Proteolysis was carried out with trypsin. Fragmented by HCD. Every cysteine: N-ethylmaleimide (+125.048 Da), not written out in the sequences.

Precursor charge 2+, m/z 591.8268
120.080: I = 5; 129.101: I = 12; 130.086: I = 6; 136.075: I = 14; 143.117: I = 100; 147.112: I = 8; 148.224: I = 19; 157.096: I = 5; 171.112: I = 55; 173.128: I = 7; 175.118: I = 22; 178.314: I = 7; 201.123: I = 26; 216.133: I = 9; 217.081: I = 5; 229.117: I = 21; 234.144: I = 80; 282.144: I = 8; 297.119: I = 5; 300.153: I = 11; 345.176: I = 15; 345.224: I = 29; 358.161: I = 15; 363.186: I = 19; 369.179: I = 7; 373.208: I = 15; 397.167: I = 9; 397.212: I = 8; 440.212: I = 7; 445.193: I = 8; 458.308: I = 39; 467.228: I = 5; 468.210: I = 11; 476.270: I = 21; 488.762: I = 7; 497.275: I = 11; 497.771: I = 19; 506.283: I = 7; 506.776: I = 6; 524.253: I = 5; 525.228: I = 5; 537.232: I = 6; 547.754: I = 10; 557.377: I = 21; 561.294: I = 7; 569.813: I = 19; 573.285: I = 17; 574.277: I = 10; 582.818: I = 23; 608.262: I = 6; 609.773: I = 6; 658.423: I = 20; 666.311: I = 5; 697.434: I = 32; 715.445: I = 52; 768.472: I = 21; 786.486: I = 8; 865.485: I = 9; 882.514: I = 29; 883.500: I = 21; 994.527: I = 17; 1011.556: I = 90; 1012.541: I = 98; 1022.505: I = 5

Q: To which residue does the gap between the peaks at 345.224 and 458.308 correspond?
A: Gap: 113.084 | Match: leucine or isoleucine (L/I) | Residue mass: 113.084

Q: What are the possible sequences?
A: AVEN(-17.03)AGTVIGLR [fairly high]

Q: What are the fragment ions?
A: y1 = 175.118; y3 = 345.224; y4 = 458.308; y5 = 557.377; y6 = 658.423; y7 = 715.445; y8 = 786.486; y9 = 883.500; y10 = 1012.541; y10(2+) = 506.776; b2 = 171.112; b3 = 300.153; b4 = 397.167; b5 = 468.210; b6 = 525.228; y7-H2O = 697.434; y8-H2O = 768.472; y9-H2O = 865.485; y10-H2O = 994.527; y10-H2O(2+) = 497.771; b3-H2O = 282.144; b7-H2O = 608.262; a2 = 143.117; a4 = 369.179; a5 = 440.212; precursor-H2O(2+) = 582.818; TV-CO internal = 173.128; TV internal = 201.123; VE internal = 229.117

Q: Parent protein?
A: Proteasome subunit alpha type (RHTO0S_04e07844g, A0A061AR97, Rhodotorula toruloides), residues 30 to 41 (shared; other genes: 2).